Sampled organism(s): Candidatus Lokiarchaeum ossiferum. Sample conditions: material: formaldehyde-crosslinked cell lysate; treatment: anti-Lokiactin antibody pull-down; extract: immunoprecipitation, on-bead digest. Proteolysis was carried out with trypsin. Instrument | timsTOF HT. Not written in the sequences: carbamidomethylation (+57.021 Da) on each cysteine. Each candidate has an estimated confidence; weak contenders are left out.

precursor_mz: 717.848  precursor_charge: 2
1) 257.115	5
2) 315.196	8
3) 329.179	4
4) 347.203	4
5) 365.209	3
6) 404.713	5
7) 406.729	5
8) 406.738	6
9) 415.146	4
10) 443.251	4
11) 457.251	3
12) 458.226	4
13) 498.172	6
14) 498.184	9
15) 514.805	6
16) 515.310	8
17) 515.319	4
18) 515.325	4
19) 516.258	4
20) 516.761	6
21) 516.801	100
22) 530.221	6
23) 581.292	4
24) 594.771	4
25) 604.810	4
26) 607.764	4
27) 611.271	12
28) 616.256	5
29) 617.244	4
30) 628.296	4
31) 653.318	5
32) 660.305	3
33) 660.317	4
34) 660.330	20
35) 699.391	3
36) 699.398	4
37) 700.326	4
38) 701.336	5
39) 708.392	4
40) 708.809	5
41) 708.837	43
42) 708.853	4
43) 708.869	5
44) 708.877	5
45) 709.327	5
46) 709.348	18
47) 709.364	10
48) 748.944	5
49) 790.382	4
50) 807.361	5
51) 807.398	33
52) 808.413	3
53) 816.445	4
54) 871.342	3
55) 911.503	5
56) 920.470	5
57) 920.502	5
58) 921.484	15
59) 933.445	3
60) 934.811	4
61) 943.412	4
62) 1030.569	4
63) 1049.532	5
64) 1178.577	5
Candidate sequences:
  QQEEIFNAQEAK [90%]
Chemical formula: C61H95N17O23
Calculated monoisotopic mass: 1433.6787 Da
Matched intensity: 33%
Protein: ubiquitinyl hydrolase 1 (NEF87_002850, A0ABY6HT25)
Protein positions: 237-248
Organism: Candidatus Lokiarchaeum
Precursor neutral mass: 1433.681 Da
Peaks accounted for:
329.179,y_3-H2O
458.226,y_4-NH3
498.184,b_4-NH3
516.258,y_9-H2O^2+
516.761,y_9-NH3^2+
611.271,b_5-NH3
628.296,b_5
660.330,y_6
708.837,parent-H2O^2+
709.327,parent-NH3^2+
790.382,y_7-NH3
807.398,y_7
920.470,y_8
943.412,b_8-NH3
1049.532,y_9
1178.577,y_10